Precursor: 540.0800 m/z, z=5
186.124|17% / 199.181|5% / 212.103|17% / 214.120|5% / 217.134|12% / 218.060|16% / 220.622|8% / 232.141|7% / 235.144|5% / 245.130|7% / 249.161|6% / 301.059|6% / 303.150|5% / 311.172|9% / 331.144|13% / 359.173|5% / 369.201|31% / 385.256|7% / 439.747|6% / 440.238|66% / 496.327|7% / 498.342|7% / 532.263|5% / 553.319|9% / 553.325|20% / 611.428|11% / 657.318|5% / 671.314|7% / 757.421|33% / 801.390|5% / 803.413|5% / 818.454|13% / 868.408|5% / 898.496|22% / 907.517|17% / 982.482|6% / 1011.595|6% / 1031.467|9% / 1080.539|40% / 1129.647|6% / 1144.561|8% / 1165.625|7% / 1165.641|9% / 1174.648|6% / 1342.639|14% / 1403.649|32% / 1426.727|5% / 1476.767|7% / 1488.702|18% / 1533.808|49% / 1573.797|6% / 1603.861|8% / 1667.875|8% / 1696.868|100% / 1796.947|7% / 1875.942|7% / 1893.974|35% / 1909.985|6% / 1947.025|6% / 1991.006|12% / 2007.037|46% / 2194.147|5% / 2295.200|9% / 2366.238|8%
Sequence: C[Carbamidomethyl]GIATTAKPEN[Deamidated]ALGHYITDSVHIVK
Match confidence: 85%
Modifications: carbamidomethylation on C1 and deamidation on N11
Formula: C118H190N32O38S
Explained intensity: 16%
Protein: Aldo/keto reductase family oxidoreductase (HWQ14_17815, A0A7H8UHI7)
Position in protein: 84-108
Species: Enterobacter cloacae
Neutral mass: 2695.364 Da
Order taken from the database: C1-G2, T6-K8, P9-E10, N11-H15, T18-V21, H22-K25
Peak assignments:
186.124|17% "n/a" / 199.181|5% "n/a" / 212.103|17% "n/a" / 214.120|5% "n/a" / 217.134|12% "n/a" / 218.060|16% "b2" / 220.622|8% "n/a" / 232.141|7% "n/a" / 235.144|5% "n/a" / 245.130|7% "n/a" / 249.161|6% "n/a" / 301.059|6% "n/a" / 303.150|5% "a3" / 311.172|9% "n/a" / 331.144|13% "b3" / 359.173|5% "n/a" / 369.201|31% "n/a" / 385.256|7% "n/a" / 439.747|6% "n/a" / 440.238|66% "n/a" / 496.327|7% "y4" / 498.342|7% "n/a" / 532.263|5% "n/a" / 553.319|9% "n/a" / 553.325|20% "n/a" / 611.428|11% "n/a" / 657.318|5% "n/a" / 671.314|7% "n/a" / 757.421|33% "n/a" / 801.390|5% "n/a" / 803.413|5% "b8" / 818.454|13% "n/a" / 868.408|5% "n/a" / 898.496|22% "y8" / 907.517|17% "n/a" / 982.482|6% "n/a" / 1011.595|6% "y9" / 1031.467|9% "n/a" / 1080.539|40% "n/a" / 1129.647|6% "n/a" / 1144.561|8% "n/a" / 1165.625|7% "n/a" / 1165.641|9% "n/a" / 1174.648|6% "y10" / 1342.639|14% "n/a" / 1403.649|32% "n/a" / 1426.727|5% "n/a" / 1476.767|7% "n/a" / 1488.702|18% "n/a" / 1533.808|49% "n/a" / 1573.797|6% "n/a" / 1603.861|8% "n/a" / 1667.875|8% "y15" / 1696.868|100% "n/a" / 1796.947|7% "n/a" / 1875.942|7% "n/a" / 1893.974|35% "y17" / 1909.985|6% "n/a" / 1947.025|6% "n/a" / 1991.006|12% "n/a" / 2007.037|46% "n/a" / 2194.147|5% "y20" / 2295.200|9% "y21" / 2366.238|8% "y22"

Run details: Source organism: Enterobacter cloacae. Experimental condition: strain: ATCC 23355; material: cell lysate; extract: streptavidin enrichment of click-labelled proteins. enzyme=trypsin. For these measurements the instrument was Q Exactive Plus. Where isotope peaks gave a fragment's charge, it was converted to its singly charged m/z.